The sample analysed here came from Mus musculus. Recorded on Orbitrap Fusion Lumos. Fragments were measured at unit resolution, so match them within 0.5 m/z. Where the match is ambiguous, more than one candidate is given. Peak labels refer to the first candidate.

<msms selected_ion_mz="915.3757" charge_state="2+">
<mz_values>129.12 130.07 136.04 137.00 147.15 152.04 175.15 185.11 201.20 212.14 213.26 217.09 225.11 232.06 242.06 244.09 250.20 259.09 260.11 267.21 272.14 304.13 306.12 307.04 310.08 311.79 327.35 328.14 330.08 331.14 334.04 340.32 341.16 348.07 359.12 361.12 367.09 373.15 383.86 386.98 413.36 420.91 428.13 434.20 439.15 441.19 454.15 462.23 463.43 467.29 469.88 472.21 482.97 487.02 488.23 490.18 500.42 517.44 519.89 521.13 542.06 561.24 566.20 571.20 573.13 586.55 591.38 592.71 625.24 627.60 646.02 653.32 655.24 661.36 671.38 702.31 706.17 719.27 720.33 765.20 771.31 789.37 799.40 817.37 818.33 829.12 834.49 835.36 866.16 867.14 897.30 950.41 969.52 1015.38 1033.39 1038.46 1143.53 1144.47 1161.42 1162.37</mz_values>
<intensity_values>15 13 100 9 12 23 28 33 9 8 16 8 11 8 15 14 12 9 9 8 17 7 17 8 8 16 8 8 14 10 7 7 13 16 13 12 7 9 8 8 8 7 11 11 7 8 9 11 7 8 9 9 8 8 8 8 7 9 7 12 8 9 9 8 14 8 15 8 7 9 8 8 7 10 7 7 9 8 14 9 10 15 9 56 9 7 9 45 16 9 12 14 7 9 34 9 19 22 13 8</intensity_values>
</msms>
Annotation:
m/z 175.15: y1
m/z 185.11: a2
m/z 213.26: b2
m/z 272.14: y2-H2O
m/z 310.08: b3-H2O
m/z 328.14: b3
m/z 361.12: y3
m/z 462.23: y4
m/z 472.21: b5
m/z 566.20: y9++
m/z 571.20: b6
m/z 591.38: y5
m/z 671.38: a7
m/z 702.31: y6-H2O
m/z 720.33: y6
m/z 817.37: y7-H2O
m/z 835.36: y7
m/z 950.41: y8
m/z 1033.39: y9-H3PO4
m/z 1161.42: y10-H3PO4
m/z 1162.37: y10-H3PO4 isotope
Sequence: IVDSGVQT(+79.97)DDEETADR
Confidence: very likely, 90%
Close rivals: IVDS(+79.97)GVQTDDEETADR [long shot, 5%]
Same sequence; the site is what is uncertain.
Molecular formula: C69H113N20O36P; Theoretical neutral mass: 1828.7364 Da; Matched intensity: 29%; Taxon: Mus musculus; Observed mass: 1828.737 Da